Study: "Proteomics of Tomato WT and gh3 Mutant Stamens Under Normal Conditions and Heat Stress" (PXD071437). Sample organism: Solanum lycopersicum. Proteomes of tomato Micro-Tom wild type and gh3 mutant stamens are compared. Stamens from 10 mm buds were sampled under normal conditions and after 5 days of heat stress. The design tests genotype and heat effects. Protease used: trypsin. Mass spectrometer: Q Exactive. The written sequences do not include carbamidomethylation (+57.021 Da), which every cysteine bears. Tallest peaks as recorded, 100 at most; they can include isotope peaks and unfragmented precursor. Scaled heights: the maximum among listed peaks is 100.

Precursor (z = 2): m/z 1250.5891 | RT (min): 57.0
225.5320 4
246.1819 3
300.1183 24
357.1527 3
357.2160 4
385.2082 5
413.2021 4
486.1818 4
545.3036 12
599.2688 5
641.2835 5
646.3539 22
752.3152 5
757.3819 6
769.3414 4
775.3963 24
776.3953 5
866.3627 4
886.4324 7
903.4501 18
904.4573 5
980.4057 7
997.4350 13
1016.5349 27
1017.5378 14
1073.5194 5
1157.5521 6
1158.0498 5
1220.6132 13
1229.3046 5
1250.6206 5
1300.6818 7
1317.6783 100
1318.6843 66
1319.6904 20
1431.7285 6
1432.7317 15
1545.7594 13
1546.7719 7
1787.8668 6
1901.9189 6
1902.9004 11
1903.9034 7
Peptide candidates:
- DAPSDINNQNNPGFLQETGNQVK [confident]
Theoretical neutral mass: 2499.1626 Da
Error: +0.4 ppm
Share of listed intensity explained: 82%
Bond coverage: 14 of 22
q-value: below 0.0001
Protein's organism: Solanum lycopersicum
Neutral mass: 2499.164 Da
Order not fixed by the main ion series: D1-A2, P3-D5, N8-Q9, G13-F14, G19-Q21, V22-K23
Fragment ions: 1317.6783 y12, 1318.6843 y12 iso1, 1016.5349 y9, 300.1183 internal PSD, 775.3963 y7, 646.3539 y6, 1319.6904 y12 iso2, 903.4501 y8, 1017.5378 y9 iso1, 1220.6132 y11, 1545.7594 y14, 545.3036 y5, 1546.7719 y14 iso1, 886.4324 y8-NH3, 1901.9189 y17, 757.3819 y7-H2O, 1787.8668 y16, 1157.5521 y21++, 1431.7285 y13, 1158.0498 y21++ iso1, 904.4573 y8 iso1, 776.3953 y7 iso1, 641.2835 internal PSDINN, 599.2688 b6, 486.1818 b5, 413.2021 internal PSDI, 357.2160 y3-NH3, 357.1527 internal NNQ, 246.1819 y2